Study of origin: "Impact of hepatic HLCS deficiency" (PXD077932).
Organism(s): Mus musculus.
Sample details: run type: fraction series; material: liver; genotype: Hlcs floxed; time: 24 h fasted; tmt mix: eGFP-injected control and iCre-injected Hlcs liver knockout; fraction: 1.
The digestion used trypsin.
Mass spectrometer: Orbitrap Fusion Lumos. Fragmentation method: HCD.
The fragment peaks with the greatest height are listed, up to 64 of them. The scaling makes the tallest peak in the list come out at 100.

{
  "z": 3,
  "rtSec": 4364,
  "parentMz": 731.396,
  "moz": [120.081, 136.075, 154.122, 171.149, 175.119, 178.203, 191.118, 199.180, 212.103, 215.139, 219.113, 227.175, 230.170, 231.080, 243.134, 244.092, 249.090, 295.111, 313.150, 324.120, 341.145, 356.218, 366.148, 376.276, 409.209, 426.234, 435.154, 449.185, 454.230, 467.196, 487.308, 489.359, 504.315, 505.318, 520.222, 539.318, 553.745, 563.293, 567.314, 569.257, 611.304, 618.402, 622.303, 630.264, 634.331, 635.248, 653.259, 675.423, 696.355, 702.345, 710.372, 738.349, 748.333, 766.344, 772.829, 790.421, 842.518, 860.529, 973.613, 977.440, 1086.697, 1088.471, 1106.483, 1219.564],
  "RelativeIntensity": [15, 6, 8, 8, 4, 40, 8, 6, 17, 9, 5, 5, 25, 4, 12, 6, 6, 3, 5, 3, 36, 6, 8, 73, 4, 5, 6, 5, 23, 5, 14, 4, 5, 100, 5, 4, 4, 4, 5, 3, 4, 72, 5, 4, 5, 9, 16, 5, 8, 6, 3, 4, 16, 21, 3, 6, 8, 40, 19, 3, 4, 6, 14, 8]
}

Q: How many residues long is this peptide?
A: 17 amino acid residues.

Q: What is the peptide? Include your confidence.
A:
- AFM[Oxidation]TADLPNELIELLEK[TMT6plex]: secure

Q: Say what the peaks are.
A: 120.08 F immonium; 191.12 a2; 199.18 internal-LI-CO; 212.10 internal-PN; 215.14 internal-EL-CO; 219.11 b2; 227.18 internal-LI; 230.17 cleaved tag; 231.08 internal-M[Oxidation]T-H2O; 243.13 internal-EL; 244.09 internal-NE; 249.09 internal-M[Oxidation]T; 295.11 internal-FM[Oxidation]; 341.15 internal-PNE; 356.22 internal-ELI; 366.15 b3; 376.28 y1; 435.15 internal-M[Oxidation]TAD; 449.19 b4-H2O; 454.23 internal-LPNE; 467.20 b4; 487.31 y6^2; 505.32 y2; 520.22 b5-H2O; 567.31 internal-PNELI; 618.40 y3; 635.25 b6-H2O; 653.26 b6; 696.36 internal-PNELIE; 702.35 b7-CH4SO; 738.35 a7; 748.33 b7-H2O; 766.34 b7; 842.52 y5-H2O; 860.53 y5; 973.61 y6; 977.44 b9; 1086.70 y7; 1088.47 b10-H2O; 1106.48 b10; 1219.56 b11